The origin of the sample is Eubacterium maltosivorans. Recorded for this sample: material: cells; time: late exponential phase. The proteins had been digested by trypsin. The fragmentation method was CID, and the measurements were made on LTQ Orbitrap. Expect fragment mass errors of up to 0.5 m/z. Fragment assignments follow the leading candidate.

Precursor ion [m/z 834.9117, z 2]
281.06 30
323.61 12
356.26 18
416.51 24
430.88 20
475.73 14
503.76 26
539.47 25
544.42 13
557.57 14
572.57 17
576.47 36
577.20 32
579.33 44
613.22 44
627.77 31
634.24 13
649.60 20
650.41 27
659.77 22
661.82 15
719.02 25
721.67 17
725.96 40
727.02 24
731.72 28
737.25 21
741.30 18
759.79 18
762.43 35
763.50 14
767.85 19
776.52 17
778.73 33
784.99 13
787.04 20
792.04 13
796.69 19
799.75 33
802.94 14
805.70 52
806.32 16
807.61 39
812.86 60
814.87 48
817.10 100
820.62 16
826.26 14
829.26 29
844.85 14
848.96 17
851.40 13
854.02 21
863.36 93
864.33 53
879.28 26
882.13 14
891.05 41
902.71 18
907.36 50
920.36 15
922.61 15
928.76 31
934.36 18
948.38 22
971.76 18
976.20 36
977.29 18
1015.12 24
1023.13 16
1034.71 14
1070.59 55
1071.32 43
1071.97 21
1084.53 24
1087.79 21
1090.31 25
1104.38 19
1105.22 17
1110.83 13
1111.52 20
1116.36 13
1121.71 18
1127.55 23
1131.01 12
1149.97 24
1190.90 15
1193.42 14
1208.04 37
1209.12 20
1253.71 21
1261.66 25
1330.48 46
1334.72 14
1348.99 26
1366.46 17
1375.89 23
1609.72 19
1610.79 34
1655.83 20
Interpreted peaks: 416.51 (y3) | 579.33 (y4) | 650.41 (y5) | 778.73 (y7) | 907.36 (y8) | 1121.71 (y10) | 762.43 (b7) | 948.38 (b9) | 1253.71 (b12) | 1366.46 (b13) | 763.50 (b7 M+1)
Best hit: SEMLSTLEGAAYIQR
Match probability: 99%
Calculated monoisotopic mass: 1667.8189 Da; Error: -6.0 ppm; Share of listed intensity explained: 12%; Protein's organism: Eubacterium maltosivorans; Observed mass: 1667.809 Da; Specificity: one end was not made by the enzyme; Order taken from the database: S1-S5, T6-L7, Q14-R15